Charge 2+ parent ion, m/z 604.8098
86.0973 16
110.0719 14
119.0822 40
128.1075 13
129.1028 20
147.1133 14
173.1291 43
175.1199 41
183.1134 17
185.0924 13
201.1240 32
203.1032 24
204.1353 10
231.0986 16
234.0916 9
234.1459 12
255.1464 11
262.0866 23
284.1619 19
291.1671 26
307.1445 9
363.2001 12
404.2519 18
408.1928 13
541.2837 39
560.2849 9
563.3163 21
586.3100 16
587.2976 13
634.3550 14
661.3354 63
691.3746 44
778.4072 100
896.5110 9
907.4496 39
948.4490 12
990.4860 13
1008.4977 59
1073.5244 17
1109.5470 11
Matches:
1. VTTESGATVTSR (0.99)
Mass error: +0.5 ppm
Share of listed intensity explained: 55%
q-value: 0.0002
Source protein: Gamma-glutamylputrescine oxidoreductase (puuB1, A0ABY3YVJ4)
Residues: 221-232
Species: Streptomyces rimosus
Observed mass: 1207.605 Da
Ions assigned:
778.4072  y8
1008.4977  y10
691.3746  y7
173.1291  a2
175.1199  y1
907.4496  y9
201.1240  b2
203.1032  internal TT
563.3163  y5
284.1619  b3-H2O
183.1134  b2-H2O
231.0986  internal TE
634.3550  y6
185.0924  internal TT-H2O
990.4860  y10-H2O
363.2001  y3
1109.5470  y11

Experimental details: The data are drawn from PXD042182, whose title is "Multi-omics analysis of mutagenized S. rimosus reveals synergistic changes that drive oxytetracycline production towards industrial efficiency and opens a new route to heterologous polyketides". Sample: Streptomyces rimosus subsp. rimosus. Sample conditions: material: cells. Cleavage enzyme: trypsin. Measurements were performed with Q Exactive HF as the instrument. Where isotope peaks gave a fragment's charge, it was converted to its singly charged m/z.